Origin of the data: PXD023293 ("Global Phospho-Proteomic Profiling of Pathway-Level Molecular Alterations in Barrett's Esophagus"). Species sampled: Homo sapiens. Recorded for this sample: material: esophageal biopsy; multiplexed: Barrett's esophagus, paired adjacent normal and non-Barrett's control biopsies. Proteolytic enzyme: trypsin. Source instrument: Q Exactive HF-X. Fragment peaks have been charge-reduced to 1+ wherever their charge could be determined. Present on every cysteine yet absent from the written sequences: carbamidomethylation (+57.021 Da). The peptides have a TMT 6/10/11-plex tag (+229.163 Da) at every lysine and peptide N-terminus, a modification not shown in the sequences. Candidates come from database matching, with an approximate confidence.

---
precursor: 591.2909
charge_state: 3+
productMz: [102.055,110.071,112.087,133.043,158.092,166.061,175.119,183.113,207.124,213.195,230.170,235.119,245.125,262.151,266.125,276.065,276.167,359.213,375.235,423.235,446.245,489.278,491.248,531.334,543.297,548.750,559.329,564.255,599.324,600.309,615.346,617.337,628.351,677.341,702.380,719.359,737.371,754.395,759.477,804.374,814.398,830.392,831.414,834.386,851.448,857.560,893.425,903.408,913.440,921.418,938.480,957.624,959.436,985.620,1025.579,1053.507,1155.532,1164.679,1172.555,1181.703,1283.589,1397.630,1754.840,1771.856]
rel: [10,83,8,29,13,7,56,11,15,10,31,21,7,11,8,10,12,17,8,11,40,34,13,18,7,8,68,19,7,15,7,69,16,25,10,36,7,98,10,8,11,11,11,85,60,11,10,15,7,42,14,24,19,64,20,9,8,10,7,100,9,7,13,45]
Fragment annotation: {"Imm-E": 102.055, "Imm-H": 110.071, "Imm-R-NH3": 112.087, "Imm-C(cam)": 133.043, "y_1-NH3": 158.092, "y_1": 175.119, "PH-CO internal": 207.124, "whole tag": 230.170, "PH internal": 235.119, "y_2-NH3": 245.125, "y_2": 262.151, "HQ internal": 266.125, "CD internal": 276.065, "b_1": 359.213, "y_3": 375.235, "b_2": 446.245, "y_4": 489.278, "a_3": 531.334, "b_3": 559.329, "y_5-H2O": 599.324, "y_5-NH3": 600.309, "y_5": 617.337, "PHQNLS internal": 677.341, "b_4": 719.359, "y_6-NH3": 737.371, "y_6": 754.395, "b_5": 834.386, "y_7": 851.448, "a_6": 893.425, "b_6-H2O": 903.408, "b_6": 921.418, "y_8": 938.480, "y_9": 1053.507, "b_8": 1155.532, "b_9": 1283.589, "b_10": 1397.630, "precursor": 1771.856}
Best match: ESLCDSPHQNLSR (confidence 0.99)
Mods: only the fixed ones
Calculated mass: 1770.8522 Da
Mass error: -0.7 ppm
Explained intensity: 70%
Bonds covered: 12 of 12
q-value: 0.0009
Species: Homo sapiens
Observed mass: 1770.851 Da